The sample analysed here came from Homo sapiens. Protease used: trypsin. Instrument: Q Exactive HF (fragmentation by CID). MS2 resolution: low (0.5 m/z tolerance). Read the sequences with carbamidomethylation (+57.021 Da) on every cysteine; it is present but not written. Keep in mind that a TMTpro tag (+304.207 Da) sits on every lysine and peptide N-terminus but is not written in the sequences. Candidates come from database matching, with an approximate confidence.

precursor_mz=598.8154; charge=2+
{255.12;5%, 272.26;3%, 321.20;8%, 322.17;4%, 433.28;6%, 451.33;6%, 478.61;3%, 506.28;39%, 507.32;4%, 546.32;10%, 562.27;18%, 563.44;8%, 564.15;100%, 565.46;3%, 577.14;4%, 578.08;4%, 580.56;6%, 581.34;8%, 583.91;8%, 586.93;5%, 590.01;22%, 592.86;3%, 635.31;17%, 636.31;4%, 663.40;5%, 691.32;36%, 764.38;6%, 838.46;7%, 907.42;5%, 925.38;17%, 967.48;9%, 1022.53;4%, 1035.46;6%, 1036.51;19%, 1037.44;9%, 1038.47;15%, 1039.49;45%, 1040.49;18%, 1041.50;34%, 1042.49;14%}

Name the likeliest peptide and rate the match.
QEEFSPR (99%)

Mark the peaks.
y2 272.26; y4 506.28; y5 635.31; y6 764.38; b1 433.28; b2 562.27; b3 691.32; b4 838.46; b5 925.38; b6 1022.53; y2-17 255.12; b5-18 907.42; a3 663.40; precursor-18(2+) 590.01; y4 isotope 507.32; b2 isotope 563.44; y5 isotope 636.31

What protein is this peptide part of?
Nuclear receptor corepressor 1 (NCOR1, O75376), residues 1107 to 1113.

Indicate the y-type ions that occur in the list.
y2, y4, y5 and y6.